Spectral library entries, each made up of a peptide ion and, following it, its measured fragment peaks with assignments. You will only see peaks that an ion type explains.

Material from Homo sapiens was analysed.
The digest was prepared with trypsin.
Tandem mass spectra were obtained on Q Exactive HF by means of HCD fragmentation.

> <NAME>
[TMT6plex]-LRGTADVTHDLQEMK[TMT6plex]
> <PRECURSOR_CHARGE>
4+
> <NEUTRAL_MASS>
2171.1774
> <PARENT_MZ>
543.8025
m/z	norm. int.	Ion
110.07	1.00	H immonium
422.25	0.70	b6++
376.28	0.53	y1
432.57	0.38	b10+++
522.31	0.37	b8++
230.17	0.35	tag ion
513.30	0.28	b8-H2O++
507.32	0.26	y2
636.36	0.19	y3
843.49	0.18	b6
471.78	0.17	b7++
747.39	0.14	y4-NH3
648.35	0.13	b10++
253.09	0.12	internal-HD
201.12	0.08	internal-VT
394.56	0.07	b9+++ isotope
826.46	0.07	b6-NH3
764.42	0.06	y4
942.56	0.06	b7
394.23	0.05	b9+++
239.11	0.05	internal-TH
618.35	0.03	y3-H2O
P(correct): 0.99